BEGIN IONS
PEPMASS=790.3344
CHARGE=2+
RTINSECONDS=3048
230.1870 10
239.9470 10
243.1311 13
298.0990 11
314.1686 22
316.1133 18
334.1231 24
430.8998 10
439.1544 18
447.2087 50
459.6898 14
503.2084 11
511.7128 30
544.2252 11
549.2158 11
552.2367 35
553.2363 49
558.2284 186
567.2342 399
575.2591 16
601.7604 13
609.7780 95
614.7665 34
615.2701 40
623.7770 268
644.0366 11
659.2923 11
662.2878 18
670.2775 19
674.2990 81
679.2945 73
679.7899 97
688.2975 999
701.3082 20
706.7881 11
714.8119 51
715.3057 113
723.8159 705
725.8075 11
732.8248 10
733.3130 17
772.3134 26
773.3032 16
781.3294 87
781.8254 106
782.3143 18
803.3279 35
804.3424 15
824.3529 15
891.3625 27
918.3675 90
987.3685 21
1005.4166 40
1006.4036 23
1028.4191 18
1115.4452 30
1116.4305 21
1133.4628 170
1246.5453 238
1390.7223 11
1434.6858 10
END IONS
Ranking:
- (+42.01)-SGDHLHNDSQIEAD | 99%
Monoisotopic mass: 1578.6546 Da; Mass error: -0.3 ppm; Intensity explained: 87%; Backbone bonds with an ion: 11 of 13; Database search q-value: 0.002; Species: Homo sapiens; Neutral mass: 1578.654 Da; Residues whose order the peaks leave open: G2-H4
Fragment annotation: 314.1686 (internal-IEA) | 316.1133 (y3-H2O) | 334.1231 (y3) | 439.1544 (b4) | 447.2087 (y4) | 459.6898 (b8^2) | 503.2084 (b9^2) | 552.2367 (b5) | 558.2284 (b10-H2O^2) | 567.2342 (b10^2) | 575.2591 (y5) | 614.7665 (b11-H2O^2) | 615.2701 (b11-NH3^2) | 623.7770 (b11^2) | 662.2878 (y6) | 679.2945 (b12-H2O^2) | 679.7899 (b12-NH3^2) | 688.2975 (b12^2) | 714.8119 (b13-H2O^2) | 715.3057 (b13-NH3^2) | 723.8159 (b13^2) | 725.8075 (y13^2) | 781.3294 (prec-H2O^2) | 781.8254 (prec-NH3^2) | 803.3279 (b7) | 891.3625 (y8) | 918.3675 (b8) | 1005.4166 (b9) | 1028.4191 (y9) | 1115.4452 (b10-H2O) | 1116.4305 (b10-NH3) | 1133.4628 (b10) | 1246.5453 (b11)

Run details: This sample is of Homo sapiens origin. Recorded for this sample: material: peripheral blood mononuclear cells; clinical group: acute myeloid leukemia; extract: HLA-bound peptides (immunoprecipitation). The workflow contained no protease digestion step. Peptides were fragmented with CID.